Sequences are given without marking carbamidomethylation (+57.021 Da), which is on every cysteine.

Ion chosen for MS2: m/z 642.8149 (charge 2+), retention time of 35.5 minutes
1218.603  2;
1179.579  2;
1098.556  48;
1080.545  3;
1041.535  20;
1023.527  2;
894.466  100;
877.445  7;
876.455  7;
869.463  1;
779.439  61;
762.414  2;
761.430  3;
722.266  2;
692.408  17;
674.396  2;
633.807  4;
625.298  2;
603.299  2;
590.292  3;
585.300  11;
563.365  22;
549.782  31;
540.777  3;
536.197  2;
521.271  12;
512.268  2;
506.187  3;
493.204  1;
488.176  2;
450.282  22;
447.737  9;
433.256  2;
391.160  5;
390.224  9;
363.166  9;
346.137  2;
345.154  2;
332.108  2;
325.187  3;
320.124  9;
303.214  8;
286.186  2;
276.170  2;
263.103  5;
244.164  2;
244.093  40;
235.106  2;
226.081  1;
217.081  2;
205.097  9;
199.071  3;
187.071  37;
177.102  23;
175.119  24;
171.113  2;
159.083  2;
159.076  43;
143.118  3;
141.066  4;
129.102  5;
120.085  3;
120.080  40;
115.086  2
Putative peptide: DAGFDSEIFKR, firm
Bonds covered: 10 of 10 | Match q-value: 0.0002
Assigned peaks: 175.119 = y1, 303.214 = y2, 450.282 = y3, 563.365 = y4, 692.408 = y5, 779.439 = y6, 390.224 = y6++, 894.466 = y7, 447.737 = y7++, 1041.535 = y8, 521.271 = y8++, 1098.556 = y9, 549.782 = y9++, 585.300 = y10++, 187.071 = b2, 244.093 = b3, 391.160 = b4, 506.187 = b5, 722.266 = b7, 286.186 = y2-NH3, 433.256 = y3-NH3, 674.396 = y5-H2O, 761.430 = y6-H2O, 762.414 = y6-NH3, 876.455 = y7-H2O, 877.445 = y7-NH3, 1023.527 = y8-H2O, 512.268 = y8-H2O++, 1080.545 = y9-H2O, 540.777 = y9-H2O++, 226.081 = b3-H2O, 488.176 = b5-H2O, 159.076 = a2, 363.166 = a4, 633.807 = precursor-H2O++, 177.102 = int GF-CO, 199.071 = int SE-H2O, 205.097 = int GF, 217.081 = int SE, 235.106 = int FD-CO, 263.103 = int FD, 276.170 = int FK, 320.124 = int GFD, 332.108 = int DSE, 120.080 = imm F

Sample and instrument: Sample: Homo sapiens. Conditions of this sample: material: right atrium biopsy; clinical group: mitral valve regurgitation; fraction: 7. The peptides result from digestion with trypsin. Measured on Q Exactive (HCD).